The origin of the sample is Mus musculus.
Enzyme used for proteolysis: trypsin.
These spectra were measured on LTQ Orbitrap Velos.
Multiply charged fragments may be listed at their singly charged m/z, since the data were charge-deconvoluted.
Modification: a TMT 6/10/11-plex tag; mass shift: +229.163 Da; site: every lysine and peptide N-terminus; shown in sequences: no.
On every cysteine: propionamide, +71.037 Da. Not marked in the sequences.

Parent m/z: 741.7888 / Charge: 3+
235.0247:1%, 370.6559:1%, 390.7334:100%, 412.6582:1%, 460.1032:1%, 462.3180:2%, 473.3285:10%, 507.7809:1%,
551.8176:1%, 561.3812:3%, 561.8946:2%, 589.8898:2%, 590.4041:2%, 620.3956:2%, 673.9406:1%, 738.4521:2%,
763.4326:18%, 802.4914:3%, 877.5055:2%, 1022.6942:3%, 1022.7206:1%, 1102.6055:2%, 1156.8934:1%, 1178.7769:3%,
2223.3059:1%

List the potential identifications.
RPTILLVVGPAEQFPK
Estimated confidence: secure

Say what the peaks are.
462.32 → b6^2+
473.33 → y2
551.82 → y8^2+
561.38 → b8^2+
589.89 → b9^2+
620.40 → y3
673.94 → b11^2+
738.45 → b12^2+
802.49 → b13^2+
877.51 → y5
1022.69 → b7
1102.61 → y8
1178.78 → b9

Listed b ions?
b6, b7, b8, b9, b11, b12 and b13.

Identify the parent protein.
Isoform 4 of Mitochondrial adenyl nucleotide antiporter SLC25A25 (Slc25a25, A2ASZ8-4), residues 58 to 73.

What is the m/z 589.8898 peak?
The peak at m/z 589.8898 is the ion b9^2+, which here means the first 9 residues (RPTILLVVG), charge 2+.

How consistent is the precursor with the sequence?
The deviation from the calculated m/z of 741.7925 is -5.0 ppm.